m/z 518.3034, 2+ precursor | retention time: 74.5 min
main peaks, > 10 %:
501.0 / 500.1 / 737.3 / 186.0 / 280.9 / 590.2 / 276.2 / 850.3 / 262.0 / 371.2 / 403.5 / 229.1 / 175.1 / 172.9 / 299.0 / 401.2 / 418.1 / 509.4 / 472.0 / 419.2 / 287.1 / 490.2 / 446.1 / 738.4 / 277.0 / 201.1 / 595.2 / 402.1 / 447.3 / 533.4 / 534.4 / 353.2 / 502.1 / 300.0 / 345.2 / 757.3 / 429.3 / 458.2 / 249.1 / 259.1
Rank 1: GKLFGSIGTR (confidence 0.99)
PTMs: none; Elemental formula: C46H78N14O13; Precursor error: +4.8 ppm; Matched intensity: 38%; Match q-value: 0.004; Organism: Escherichia coli; Stretches of unproven order: G5-G8
Ions assigned: y1 175.1; b2 186.0; y2-NH3 259.1; y2 276.2; b3 299.0; a4 418.1; y4 or b4 446.1; y9^2 490.2; precursor-H2O^2 509.4; y6 590.2; y7 737.3; y7 isotope 738.4; y8 850.3

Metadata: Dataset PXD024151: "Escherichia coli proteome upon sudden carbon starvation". Derived from Escherichia coli. Proteolysis: trypsin. Fragmentation was carried out by CID, with LTQ Orbitrap Elite as the instrument. Fragment tolerance: 0.5 m/z.